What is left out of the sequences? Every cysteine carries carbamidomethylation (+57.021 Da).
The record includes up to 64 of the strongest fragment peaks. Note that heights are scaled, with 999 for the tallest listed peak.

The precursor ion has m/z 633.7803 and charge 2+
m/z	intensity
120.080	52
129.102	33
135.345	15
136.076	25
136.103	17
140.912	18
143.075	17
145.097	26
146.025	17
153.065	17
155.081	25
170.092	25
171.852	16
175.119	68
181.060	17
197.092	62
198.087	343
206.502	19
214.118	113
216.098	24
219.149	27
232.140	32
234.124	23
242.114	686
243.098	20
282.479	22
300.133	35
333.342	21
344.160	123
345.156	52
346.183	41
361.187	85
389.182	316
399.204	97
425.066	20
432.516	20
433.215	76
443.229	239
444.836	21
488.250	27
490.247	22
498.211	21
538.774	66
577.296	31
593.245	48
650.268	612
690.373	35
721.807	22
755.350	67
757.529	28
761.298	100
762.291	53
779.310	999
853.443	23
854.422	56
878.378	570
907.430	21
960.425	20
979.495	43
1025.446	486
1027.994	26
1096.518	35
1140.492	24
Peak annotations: F immonium = 120.08; y1+ = 175.12; a2+ = 214.12; y2+ = 232.14; b2+ = 242.11; y3+ = 346.18; a3+ = 361.19; b3+ = 389.18; y4+ = 433.22; b4+ = 488.25; y5+ = 593.25; y6+ = 650.27; y7-H2O+ = 761.30; y7+ = 779.31; y8+ = 878.38; y9+ = 1025.45
Plausible peptides:
1. [Delta:H(2)C(2)]-TNFVEGCSNGR, probability 75%
2. something unlisted, probability 25%
Observed mass: 1265.546 Da

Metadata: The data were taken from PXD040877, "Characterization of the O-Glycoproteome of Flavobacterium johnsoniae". The sample under study is from Flavobacterium johnsoniae UW101. Recorded for this sample: strain: UW101; extract: SDS-PAGE gel bands, trypsin digest. The digest was prepared with trypsin. Mass spectrometer: Orbitrap Fusion Lumos.